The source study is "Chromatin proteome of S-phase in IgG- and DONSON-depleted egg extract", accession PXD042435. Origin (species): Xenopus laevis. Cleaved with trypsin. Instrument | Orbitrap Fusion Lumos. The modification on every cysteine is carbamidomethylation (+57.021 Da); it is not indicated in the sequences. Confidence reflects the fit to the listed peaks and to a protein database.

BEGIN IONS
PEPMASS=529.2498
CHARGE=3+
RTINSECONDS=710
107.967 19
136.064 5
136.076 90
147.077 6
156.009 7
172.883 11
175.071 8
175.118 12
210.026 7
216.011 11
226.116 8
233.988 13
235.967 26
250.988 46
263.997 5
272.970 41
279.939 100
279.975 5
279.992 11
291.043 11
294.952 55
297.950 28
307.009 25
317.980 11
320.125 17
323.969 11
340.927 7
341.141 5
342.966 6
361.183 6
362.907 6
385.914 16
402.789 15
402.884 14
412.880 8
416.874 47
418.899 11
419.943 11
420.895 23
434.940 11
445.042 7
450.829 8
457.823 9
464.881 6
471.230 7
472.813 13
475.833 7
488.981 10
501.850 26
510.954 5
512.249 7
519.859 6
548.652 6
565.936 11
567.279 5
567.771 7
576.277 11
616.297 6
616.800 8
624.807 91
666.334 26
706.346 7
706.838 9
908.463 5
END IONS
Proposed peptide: SSYPQDNKPAHADR
P(correct): 0.99
Modified residues: none | Calculated monoisotopic mass: 1584.7281 Da | Precursor error: -0.3 ppm | Matched intensity: 34% | Bonds covered: 8 of 13 | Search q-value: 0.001 | Species: Xenopus laevis | Precursor neutral mass: 1584.728 Da | Stretches of unproven order: N7-K8, P9-H11, A12-D13
Annotated peaks: y1 = 175.118 | y3 = 361.183 | y6 = 666.334 | y8 = 908.463 | y9(2+) = 512.249 | y10(2+) = 576.277 | y11(2+) = 624.807 | y11(3+) = 416.874 | y12(2+) = 706.346 | y12(3+) = 471.230 | b2 = 175.071 | y10-H2O(2+) = 567.279 | y10-NH3(2+) = 567.771 | y11-NH3(2+) = 616.297 | b3-H2O = 320.125 | a2 = 147.077 | Y immonium = 136.076 | y11-NH3(2+)+i = 616.800